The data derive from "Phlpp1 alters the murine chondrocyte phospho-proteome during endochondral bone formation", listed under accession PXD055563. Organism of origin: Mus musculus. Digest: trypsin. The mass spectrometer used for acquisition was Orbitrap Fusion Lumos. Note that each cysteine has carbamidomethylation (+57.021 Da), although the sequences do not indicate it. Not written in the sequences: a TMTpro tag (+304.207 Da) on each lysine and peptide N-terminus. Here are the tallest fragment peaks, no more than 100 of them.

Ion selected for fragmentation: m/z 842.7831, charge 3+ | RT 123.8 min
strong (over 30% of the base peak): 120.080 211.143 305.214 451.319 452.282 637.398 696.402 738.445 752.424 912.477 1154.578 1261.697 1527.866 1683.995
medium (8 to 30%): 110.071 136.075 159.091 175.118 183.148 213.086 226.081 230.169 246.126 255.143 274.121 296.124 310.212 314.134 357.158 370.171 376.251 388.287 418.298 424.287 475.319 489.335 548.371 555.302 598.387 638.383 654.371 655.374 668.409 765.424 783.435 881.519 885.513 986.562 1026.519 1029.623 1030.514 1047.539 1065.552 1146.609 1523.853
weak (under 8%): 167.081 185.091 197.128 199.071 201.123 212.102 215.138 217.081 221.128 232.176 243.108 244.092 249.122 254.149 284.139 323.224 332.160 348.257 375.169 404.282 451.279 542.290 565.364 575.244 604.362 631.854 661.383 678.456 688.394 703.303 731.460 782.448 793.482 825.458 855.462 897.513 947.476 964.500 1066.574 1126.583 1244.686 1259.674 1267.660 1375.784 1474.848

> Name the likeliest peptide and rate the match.
FPFSENQICLTFTWK (firm)

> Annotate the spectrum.
| m/z | ion |
|---|---|
| 120.08 | immonium F |
| 159.09 | immonium W |
| 305.21 | cleaved tag |
| 332.16 | int. PFS |
| 357.16 | int. CLT-H2O |
| 375.17 | int. CLT |
| 424.29 | a_1 |
| 451.32 | y_1 |
| 452.28 | b_1 |
| 575.24 | int. PFSEN |
| 637.40 | y_2 |
| 668.41 | a_3 |
| 696.40 | b_3 |
| 703.30 | int. PFSENQ |
| 738.45 | y_3 |
| 765.42 | b_4-H2O |
| 783.44 | b_4 |
| 885.51 | y_4 |
| 912.48 | b_5 |
| 986.56 | y_5 |
| 1026.52 | b_6 |
| 1126.58 | a_7 |
| 1154.58 | b_7 |
| 1259.67 | y_7 |
| 1267.66 | b_8 |

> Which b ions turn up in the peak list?
b1, b3, b4, b5, b6, b7 and b8.

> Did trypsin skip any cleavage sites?
No missed sites.

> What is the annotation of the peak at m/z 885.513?
The peak at m/z 885.513 is assigned to y_4, which represents the last 4 residues (FTWK), charge 1+.